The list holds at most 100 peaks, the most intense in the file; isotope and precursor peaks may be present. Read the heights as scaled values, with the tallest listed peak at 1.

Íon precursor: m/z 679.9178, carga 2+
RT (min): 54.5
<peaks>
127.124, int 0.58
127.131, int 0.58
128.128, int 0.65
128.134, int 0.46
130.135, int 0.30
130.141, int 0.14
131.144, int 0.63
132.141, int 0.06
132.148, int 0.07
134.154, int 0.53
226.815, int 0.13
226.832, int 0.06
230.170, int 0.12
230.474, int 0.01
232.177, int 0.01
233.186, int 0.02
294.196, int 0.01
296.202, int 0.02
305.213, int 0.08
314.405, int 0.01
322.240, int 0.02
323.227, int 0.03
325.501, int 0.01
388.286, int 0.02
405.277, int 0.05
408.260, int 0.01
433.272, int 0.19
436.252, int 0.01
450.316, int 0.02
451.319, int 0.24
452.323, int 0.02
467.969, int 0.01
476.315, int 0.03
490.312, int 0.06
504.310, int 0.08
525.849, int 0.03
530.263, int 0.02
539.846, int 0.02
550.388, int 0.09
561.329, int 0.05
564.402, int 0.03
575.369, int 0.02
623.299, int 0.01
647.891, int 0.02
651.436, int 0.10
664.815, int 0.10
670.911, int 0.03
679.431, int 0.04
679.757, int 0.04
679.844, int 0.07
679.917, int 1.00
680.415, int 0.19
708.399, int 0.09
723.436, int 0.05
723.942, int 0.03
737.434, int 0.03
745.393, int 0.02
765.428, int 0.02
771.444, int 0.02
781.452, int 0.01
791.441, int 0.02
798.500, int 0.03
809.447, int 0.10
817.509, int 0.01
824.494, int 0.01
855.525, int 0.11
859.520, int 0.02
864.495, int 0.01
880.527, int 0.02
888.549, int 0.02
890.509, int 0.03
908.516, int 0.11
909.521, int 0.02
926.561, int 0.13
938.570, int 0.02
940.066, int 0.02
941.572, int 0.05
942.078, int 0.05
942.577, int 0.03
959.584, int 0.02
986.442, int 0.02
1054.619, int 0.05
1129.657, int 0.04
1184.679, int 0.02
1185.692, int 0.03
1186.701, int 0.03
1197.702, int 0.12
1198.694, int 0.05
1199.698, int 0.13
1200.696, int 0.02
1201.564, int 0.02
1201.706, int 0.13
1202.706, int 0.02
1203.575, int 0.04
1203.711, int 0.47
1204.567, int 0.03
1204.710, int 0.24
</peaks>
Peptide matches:
1. [TMTpro]-QAGFTVK[TMTpro]	high
Calculated mass: 1357.8215 Da
Intensity explained: 70%
Backbone bonds with an ion: 6 of 6
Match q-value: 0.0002
Observed mass: 1357.821 Da
Residues the ladder does not order: none
Fragment assignments: 451.319 (y1), 550.388 (y2), 651.436 (y3), 798.500 (y4), 855.525 (y5), 926.561 (y6), 433.272 (b1), 504.310 (b2), 561.329 (b3), 708.399 (b4), 809.447 (b5), 908.516 (b6), 791.441 (b5-H2O), 890.509 (b6-H2O), 405.277 (a1), 476.315 (a2), 781.452 (a5), 670.911 (prec-H2O++), 679.917 (prec++), 305.213 (whole tag), 127.124 (reporter ion), 127.131 (reporter ion), 128.128 (reporter ion), 128.134 (reporter ion), 130.135 (reporter ion), 130.141 (reporter ion), 131.144 (reporter ion), 132.141 (reporter ion), 132.148 (reporter ion), 134.154 (reporter ion), 452.323 (y1 isotope), 680.415 (prec++ isotope), 909.521 (b6 isotope)

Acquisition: enzyme=trypsin. The spectra were recorded on Orbitrap Fusion Lumos.